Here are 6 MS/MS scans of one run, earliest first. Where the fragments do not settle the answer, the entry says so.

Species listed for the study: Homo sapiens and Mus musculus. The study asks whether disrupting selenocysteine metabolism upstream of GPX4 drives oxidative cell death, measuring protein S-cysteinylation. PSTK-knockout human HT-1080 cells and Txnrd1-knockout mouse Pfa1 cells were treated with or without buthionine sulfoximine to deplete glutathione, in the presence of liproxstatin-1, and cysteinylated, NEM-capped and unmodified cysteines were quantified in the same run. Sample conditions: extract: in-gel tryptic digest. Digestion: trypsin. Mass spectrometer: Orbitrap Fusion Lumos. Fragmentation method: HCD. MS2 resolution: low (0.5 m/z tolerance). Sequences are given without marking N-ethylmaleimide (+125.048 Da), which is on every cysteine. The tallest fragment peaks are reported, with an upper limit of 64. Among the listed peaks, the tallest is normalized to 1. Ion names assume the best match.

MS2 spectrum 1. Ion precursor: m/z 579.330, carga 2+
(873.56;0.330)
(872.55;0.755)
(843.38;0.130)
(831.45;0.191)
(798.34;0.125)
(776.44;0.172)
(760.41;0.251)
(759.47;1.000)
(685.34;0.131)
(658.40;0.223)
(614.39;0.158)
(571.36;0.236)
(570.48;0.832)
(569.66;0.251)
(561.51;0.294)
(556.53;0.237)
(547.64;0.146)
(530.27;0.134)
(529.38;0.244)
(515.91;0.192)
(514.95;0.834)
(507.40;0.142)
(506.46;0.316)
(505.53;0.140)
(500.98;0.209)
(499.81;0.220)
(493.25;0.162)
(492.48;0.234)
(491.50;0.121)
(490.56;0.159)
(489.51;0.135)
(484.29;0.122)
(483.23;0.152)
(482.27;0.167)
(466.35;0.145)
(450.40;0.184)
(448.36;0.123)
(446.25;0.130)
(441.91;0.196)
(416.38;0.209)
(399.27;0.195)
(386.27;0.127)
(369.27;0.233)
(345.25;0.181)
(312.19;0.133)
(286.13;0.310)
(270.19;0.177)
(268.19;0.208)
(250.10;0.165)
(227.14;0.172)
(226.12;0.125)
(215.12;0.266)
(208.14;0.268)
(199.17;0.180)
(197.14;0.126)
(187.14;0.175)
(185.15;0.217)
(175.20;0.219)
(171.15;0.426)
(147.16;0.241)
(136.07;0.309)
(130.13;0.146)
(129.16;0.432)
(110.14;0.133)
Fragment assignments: y1 +R (175.20); y3 +QL (416.38); y4 +L (529.38); y5 +E (658.40); y6 +T (759.47); y7 +L (872.55); b2 +(ac)-DK (286.13); b3 +L (399.27); y2-H2O (270.19); b2-H2O (268.19); b4-H2O (482.27); precursor-H2O 2+ (570.48); y6 iso1 (760.41); y7 iso1 (873.56)
Suggested sequence: (ac)-DKLTELQLR
Match probability: 0.80
Competing matches: DK(ac)LTELQLR 0.05
Localization is not certain.

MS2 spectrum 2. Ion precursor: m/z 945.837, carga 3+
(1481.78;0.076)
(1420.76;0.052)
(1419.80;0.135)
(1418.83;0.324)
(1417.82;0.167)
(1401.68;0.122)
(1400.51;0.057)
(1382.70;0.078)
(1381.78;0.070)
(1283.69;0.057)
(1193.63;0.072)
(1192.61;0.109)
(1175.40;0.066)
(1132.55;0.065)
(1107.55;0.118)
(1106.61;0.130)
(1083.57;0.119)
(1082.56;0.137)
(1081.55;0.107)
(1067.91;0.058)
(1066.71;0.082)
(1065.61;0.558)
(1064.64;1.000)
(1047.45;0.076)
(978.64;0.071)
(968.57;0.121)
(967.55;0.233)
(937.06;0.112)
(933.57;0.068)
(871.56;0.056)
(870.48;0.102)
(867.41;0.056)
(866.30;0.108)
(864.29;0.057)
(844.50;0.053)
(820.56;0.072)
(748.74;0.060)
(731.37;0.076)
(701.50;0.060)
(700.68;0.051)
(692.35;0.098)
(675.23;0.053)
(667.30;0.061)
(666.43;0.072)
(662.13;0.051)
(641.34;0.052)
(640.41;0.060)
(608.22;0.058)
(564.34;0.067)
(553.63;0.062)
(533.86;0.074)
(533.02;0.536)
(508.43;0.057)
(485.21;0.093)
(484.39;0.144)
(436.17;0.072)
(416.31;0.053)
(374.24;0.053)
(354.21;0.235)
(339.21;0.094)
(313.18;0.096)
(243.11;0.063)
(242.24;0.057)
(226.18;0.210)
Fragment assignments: none made
Suggested sequence: none found

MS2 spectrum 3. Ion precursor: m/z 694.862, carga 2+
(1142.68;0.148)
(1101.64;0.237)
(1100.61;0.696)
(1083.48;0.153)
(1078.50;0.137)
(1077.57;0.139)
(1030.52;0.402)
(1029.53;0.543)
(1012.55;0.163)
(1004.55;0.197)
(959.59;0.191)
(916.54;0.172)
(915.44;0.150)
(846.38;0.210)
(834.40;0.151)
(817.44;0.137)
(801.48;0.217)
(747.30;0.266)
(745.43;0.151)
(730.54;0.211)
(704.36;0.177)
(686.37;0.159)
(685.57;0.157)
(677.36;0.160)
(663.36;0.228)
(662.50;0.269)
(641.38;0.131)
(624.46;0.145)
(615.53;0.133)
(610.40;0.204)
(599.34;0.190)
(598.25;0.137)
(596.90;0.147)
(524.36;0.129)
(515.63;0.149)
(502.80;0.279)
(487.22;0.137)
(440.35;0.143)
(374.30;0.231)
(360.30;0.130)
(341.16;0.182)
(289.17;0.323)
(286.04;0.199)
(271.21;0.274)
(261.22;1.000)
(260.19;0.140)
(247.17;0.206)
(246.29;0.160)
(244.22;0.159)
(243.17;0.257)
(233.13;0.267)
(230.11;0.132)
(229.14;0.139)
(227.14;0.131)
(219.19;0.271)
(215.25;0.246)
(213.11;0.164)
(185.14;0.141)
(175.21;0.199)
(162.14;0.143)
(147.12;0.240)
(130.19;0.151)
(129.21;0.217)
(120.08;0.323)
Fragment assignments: y1 +K (147.12); y2 +V (246.29); y4 +QL (487.22); y6 +DQ (730.54); y7 +A (801.48); y8 +N (915.44); y9 +N (1029.53); y10 +A (1100.61); y11 2+ +F (624.46); b2 +(ac)-VF (289.17); b3 +A (360.30); y1-H2O (129.21); y2-NH3 (229.14); b2-H2O (271.21); b6-H2O (641.38); a2 (261.22); y5 or y11-H2O 2+ (615.53); y9-NH3 or b9-H2O (1012.55); Imm-F (120.08); y10 iso1 (1101.64)
Suggested sequence: (ac)-VFANNADQQLVK
Match probability: 0.80

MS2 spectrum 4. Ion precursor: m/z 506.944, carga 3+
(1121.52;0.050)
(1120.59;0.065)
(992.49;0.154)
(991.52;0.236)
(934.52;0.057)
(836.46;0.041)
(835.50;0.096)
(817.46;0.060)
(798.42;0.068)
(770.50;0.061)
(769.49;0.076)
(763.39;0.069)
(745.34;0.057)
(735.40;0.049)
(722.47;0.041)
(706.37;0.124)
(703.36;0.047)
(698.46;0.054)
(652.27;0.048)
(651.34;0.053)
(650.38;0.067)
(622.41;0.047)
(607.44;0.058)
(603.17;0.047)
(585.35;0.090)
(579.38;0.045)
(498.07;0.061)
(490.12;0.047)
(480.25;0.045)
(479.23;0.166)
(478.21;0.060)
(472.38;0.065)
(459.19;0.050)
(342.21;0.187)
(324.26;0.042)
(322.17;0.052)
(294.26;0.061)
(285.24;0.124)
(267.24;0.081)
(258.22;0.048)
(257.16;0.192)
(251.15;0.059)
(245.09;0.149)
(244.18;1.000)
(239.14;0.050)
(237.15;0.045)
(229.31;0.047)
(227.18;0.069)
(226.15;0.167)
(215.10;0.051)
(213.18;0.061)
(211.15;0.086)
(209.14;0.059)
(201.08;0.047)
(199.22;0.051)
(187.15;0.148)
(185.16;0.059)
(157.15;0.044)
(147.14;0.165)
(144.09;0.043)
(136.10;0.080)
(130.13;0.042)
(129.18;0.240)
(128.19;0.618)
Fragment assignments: none made
Suggested sequence: no confident match

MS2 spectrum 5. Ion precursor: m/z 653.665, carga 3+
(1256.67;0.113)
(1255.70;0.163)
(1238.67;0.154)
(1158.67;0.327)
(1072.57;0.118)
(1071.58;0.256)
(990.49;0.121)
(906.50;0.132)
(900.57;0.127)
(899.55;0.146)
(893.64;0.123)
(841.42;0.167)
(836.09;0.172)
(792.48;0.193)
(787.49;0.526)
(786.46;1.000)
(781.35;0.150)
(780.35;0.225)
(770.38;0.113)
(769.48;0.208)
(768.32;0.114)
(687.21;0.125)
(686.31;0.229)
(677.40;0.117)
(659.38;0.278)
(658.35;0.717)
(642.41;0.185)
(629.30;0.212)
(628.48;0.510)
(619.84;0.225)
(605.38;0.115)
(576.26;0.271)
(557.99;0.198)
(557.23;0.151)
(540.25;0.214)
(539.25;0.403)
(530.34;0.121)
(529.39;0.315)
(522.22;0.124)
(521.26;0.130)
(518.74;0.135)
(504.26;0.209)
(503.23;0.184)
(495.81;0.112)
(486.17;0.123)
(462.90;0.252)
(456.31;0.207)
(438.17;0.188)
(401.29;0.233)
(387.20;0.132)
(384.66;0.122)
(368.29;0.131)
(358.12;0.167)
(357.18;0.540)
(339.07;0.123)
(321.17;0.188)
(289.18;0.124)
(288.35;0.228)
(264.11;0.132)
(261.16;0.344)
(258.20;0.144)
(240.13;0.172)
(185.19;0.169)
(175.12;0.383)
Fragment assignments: y1 +R (175.12); y2 +I (288.35); y3 +L (401.29); y4 +Q (529.39); y5 +E (658.35); y6 +Q (786.46); y7 +I (899.55); y9 +GD (1071.58); y10 +S (1158.67); y11 +P (1255.70); y11 2+ (628.48); b3 +(ac)-EQG (357.18); b4 +V (456.31); b5 +T (557.23); b14 2+ (780.35); y6-NH3 (769.48); y11-NH3 (1238.67); b4-H2O (438.17); b5-H2O (539.25); b6-H2O (686.31); b12-H2O 2+ (642.41); b3 iso1 (358.12); y4 iso1 (530.34); y5 iso1 (659.38); b6-H2O iso1 (687.21); y6-NH3 iso1 (770.38); y6 iso1 (787.49); y9 iso1 (1072.57); y11 iso1 (1256.67)
Suggested sequence: (ac)-EQGVTFPSGDIQEQLIR
Match probability: 0.25

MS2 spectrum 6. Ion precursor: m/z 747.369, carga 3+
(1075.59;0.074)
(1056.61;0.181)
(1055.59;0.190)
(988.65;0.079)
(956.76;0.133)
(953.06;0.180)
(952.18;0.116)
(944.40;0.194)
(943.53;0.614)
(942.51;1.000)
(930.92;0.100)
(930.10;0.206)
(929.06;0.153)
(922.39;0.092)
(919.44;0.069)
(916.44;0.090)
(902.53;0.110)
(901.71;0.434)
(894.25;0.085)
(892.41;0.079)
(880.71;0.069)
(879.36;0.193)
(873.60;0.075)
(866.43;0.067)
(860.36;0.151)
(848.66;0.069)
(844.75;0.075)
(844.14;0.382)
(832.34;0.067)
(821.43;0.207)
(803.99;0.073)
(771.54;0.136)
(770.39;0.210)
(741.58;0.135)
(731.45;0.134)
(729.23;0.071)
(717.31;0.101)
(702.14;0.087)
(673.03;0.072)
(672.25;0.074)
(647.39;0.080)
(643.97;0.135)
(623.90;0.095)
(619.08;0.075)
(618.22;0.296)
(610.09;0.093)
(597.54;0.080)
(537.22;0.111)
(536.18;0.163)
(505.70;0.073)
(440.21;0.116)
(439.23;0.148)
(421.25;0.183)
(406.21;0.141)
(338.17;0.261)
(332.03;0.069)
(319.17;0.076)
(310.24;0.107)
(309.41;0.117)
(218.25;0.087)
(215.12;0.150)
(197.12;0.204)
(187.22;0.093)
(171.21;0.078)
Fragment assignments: none made
Suggested sequence: not identified